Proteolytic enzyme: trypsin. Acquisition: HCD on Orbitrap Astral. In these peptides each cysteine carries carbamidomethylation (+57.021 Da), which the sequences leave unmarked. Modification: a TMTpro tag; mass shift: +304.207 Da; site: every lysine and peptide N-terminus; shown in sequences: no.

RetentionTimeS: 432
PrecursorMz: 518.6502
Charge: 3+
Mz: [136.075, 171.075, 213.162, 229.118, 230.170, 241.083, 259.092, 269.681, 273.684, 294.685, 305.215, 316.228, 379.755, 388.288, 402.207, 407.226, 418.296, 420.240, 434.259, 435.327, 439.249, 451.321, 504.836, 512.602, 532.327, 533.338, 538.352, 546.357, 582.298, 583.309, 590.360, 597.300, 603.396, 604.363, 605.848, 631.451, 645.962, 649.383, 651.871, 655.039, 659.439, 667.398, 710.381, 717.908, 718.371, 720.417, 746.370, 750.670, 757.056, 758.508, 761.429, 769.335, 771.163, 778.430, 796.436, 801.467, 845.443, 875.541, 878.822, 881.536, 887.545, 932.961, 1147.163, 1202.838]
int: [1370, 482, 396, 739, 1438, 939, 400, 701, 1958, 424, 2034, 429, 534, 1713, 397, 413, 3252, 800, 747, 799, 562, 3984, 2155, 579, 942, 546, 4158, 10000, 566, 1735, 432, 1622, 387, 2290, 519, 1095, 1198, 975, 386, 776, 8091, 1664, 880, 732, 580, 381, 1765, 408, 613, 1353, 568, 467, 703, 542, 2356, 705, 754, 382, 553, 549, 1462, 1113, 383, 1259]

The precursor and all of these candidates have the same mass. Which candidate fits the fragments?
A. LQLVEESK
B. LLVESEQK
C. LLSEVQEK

Option A. Matching the b and y ions to the spectrum gives 10 for A, 2 for B and 2 for C.

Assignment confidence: almost certain
Assignments: 229.118 int. VE; 241.083 int. EE-H2O; 259.092 int. EE; 269.681 y2++; 305.215 tag ion; 418.296 b1; 439.249 y5-H2O++; 451.321 y1; 538.352 y2; 546.357 b2; 631.451 a3; 649.383 y3-H2O; 659.439 b3; 667.398 y3; 758.508 b4; 778.430 y4-H2O; 796.436 y4; 887.545 b5